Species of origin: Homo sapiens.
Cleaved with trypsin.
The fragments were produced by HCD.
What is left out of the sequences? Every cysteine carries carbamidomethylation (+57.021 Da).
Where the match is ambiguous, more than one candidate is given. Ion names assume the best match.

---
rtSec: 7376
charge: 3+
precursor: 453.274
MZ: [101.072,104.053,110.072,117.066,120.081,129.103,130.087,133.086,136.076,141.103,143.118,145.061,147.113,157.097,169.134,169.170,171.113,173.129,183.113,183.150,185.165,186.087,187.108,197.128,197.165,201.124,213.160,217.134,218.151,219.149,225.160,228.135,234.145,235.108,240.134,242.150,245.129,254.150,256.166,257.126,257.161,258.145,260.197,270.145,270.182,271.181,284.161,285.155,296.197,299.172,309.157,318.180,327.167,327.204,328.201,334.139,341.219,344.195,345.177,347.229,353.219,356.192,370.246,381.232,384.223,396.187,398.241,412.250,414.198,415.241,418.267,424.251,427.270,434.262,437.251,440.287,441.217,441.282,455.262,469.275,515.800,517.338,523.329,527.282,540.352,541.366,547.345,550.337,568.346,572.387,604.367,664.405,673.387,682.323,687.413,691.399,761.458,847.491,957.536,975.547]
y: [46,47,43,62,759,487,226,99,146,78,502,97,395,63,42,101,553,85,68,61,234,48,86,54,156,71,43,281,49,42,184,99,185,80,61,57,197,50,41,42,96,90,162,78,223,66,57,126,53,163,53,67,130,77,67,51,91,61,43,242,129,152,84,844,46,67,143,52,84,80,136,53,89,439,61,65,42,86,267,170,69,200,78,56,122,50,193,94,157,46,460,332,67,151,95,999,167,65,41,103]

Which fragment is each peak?
147.113 is y1+; 260.197 is y2+; 347.229 is y3+; 434.262 is y4+; 547.345 is y5+; 604.367 is y6+; 691.399 is y7+; 847.491 is y9+; 424.251 is y9++; 975.547 is y11+; 171.113 is b2+; 270.182 is b3+; 440.287 is b5+; 568.346 is b7+; 129.103 is y1-H2O+; 130.087 is y1-NH3+; 673.387 is y7-H2O+; 415.241 is y9-H2O++; 957.536 is y11-H2O+; 550.337 is b7-H2O+; 143.118 is a2+; 540.352 is a7+; 186.087 is GAG internal; 228.135 is AGV internal; 240.134 is SGL-H2O internal; 242.150 is IGA internal; 258.145 is SGL internal; 285.155 is GAGV internal; 299.172 is IGAG internal; 341.219 is AVIG internal; 345.177 is SGLS internal

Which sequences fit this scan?
#1 VAVIGAGVSGLSSIK, probability 99%

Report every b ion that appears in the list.
b2, b3, b5 and b7.

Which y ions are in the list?
y1, y2, y3, y4, y5, y6, y7, y9 and y11.

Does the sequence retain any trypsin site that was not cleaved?
It has none.

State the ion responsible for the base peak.
m/z 691.399 is labelled y7+, which refers to the last 7 residues (SGLSSIK), charge 1+.